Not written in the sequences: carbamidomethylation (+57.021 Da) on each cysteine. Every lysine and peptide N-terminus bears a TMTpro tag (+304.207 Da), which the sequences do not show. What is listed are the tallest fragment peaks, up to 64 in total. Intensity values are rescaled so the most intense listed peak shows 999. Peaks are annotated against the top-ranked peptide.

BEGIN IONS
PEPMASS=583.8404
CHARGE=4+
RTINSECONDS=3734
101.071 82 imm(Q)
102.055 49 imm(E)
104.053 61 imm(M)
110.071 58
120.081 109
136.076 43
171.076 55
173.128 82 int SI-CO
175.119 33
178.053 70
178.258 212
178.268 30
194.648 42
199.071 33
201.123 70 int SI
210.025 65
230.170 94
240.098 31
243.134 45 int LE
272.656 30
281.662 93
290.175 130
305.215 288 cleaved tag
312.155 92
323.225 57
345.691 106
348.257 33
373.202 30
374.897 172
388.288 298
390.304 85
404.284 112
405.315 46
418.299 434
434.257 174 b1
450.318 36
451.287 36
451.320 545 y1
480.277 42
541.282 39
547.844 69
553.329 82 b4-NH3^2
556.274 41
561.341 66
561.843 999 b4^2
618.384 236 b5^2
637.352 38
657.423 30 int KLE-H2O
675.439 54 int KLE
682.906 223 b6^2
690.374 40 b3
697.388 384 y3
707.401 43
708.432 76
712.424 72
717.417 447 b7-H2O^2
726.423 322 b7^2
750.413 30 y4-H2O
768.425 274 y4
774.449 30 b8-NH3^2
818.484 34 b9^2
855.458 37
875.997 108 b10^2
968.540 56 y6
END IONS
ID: EQQKLESIADMK
Reliability: 0.99
Mods: only the fixed ones; Error: +1.5 ppm; Intensity explained: 60%; Bond coverage: 10 of 11; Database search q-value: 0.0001; From protein: Vacuolar protein sorting-associated protein 45 (Vps45, P97390); Residues whose order the peaks leave open: none

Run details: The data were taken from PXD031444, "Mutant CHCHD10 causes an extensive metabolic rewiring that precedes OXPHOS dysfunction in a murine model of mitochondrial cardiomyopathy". Sampled organism(s): Mus musculus. Recorded for this sample: material: heart. The sample was digested using trypsin. Which instrument and fragmentation? Orbitrap Fusion Lumos and HCD.